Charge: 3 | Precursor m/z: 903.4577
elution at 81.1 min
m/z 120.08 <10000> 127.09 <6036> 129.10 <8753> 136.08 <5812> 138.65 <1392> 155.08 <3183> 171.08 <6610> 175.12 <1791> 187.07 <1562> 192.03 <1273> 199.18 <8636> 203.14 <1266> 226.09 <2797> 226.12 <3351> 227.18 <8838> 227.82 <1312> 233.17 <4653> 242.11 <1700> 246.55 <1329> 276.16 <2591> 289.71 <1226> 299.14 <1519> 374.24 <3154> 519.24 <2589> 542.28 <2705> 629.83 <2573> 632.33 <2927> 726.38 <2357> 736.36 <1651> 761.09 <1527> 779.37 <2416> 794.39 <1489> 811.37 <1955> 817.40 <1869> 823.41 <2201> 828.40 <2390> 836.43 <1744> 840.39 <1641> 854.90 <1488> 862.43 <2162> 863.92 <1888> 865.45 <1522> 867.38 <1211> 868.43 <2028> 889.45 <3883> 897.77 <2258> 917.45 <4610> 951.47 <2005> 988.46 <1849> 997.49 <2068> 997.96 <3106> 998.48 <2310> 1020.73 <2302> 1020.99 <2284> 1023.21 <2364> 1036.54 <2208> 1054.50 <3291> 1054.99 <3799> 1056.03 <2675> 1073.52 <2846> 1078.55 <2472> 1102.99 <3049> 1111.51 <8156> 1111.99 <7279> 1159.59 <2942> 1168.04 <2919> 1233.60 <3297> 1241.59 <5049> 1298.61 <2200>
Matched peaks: 120.08 immonium F | 129.10 y_1-H2O | 136.08 immonium Y | 199.18 a_2 | 227.18 b_2 | 276.16 y_2 | 374.24 b_3 | 519.24 y_5 | 629.83 y_11 2+ | 632.33 y_6 | 736.36 y_13-NH3 2+ | 897.77 precursor-NH3 3+ | 917.45 y_16 2+ | 988.46 b_8-H2O | 1054.50 y_18 2+ | 1102.99 y_19-NH3 2+ | 1111.51 y_19 2+ | 1159.59 b_20 2+ | 1168.04 y_20 2+ | 1241.59 y_21 2+
Top candidate: ILFINNC[+57.0215]MLTDDARYHVIAGDEK - high, 90%
Molecular formula: C118H186N32O37S2
Theoretical neutral mass: 2707.3098 Da
Share of listed intensity explained: 43%
Cleavages seen: 10 of 22
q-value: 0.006
Species: Pogona vitticeps
Residues the ladder does not order: N6-C7, M8-D12, A13-V17, A19-G20, E22-K23

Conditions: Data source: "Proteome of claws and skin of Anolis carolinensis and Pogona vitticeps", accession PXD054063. The study covers Anolis carolinensis and Pogona vitticeps. Conditions of this sample: material: back skin. The proteins underwent trypsin digestion. MS2 spectra: HCD, acquired on Orbitrap Exploris 480.